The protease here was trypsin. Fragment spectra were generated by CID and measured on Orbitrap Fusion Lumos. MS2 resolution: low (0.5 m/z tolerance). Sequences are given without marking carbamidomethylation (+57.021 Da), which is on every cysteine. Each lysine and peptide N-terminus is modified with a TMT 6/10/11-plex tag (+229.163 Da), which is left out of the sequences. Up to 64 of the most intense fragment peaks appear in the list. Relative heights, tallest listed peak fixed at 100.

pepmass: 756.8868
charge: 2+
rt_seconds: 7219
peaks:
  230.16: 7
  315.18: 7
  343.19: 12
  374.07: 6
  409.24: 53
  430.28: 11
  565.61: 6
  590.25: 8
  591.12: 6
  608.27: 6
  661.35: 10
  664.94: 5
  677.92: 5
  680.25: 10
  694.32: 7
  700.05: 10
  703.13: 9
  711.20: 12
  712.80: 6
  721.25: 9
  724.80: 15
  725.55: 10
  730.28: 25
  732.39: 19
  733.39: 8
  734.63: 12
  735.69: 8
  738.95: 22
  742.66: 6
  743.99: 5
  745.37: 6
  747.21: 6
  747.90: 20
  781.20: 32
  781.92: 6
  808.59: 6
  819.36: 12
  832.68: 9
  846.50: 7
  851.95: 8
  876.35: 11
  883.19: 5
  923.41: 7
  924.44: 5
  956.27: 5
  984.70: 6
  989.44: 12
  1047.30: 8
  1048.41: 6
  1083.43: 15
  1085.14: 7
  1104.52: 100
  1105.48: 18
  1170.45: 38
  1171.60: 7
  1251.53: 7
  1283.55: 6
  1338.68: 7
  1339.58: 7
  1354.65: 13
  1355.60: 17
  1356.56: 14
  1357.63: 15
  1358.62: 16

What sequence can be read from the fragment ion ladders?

A neutral mass of 1511.759 Da follows from the precursor at m/z 756.8868 with charge 2+.

Here is the y series, read from the C-terminus and starting from water plus a proton (19.018):
y? 409.24: +390.22 = a gap (residues unknown)
y? 694.32: +285.08 = a mass that would fit E + R, or V + W
y? 781.20: +86.88 = S
y? 923.41: +142.21 = possibly A + A
y? 1083.43: +160.02 = C(+57.02)
y? 1170.45: +87.02 = S
Going from the last y ion to the whole peptide (MH+): 342.32 = L/I with the terminal +229.16

The b ions, taken from the N-terminus, build up from a proton (1.007):
b1 343.19: +342.18 = L/I with the terminal +229.16
b2 430.28: +87.09 = S
b3 590.25: +159.97 = C(+57.02)
b4 661.35: +71.10 = A
b5 732.39: +71.04 = A
b6 819.36: +86.97 = S
b7 876.35: +56.99 = G
b8 989.44: +113.09 = L/I
b9 1104.52: +115.08 = D
b10 1251.53: +147.01 = F
b11 1338.68: +87.15 = S
Last b ion to whole peptide (MH+, less water): 156.08 = R

The peptide comes out as LSCAASGIDFSR, calculated mass 1511.761 Da. The ladders do not distinguish L from I.

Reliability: 0.99
Explained peaks:
a1: 315.18
b1: 343.19
y3: 409.24
b2: 430.28
b3: 590.25
b4: 661.35
y6: 694.32
b5: 732.39
b5 isotope: 733.39
precursor-H2O^2+: 747.90
y7: 781.20
b6: 819.36
b7: 876.35
y9: 923.41
y9 isotope: 924.44
b8: 989.44
y10: 1083.43
b9: 1104.52
b9 isotope: 1105.48
y11: 1170.45
y11 isotope: 1171.60
b10: 1251.53
b11: 1338.68
b11 isotope: 1339.58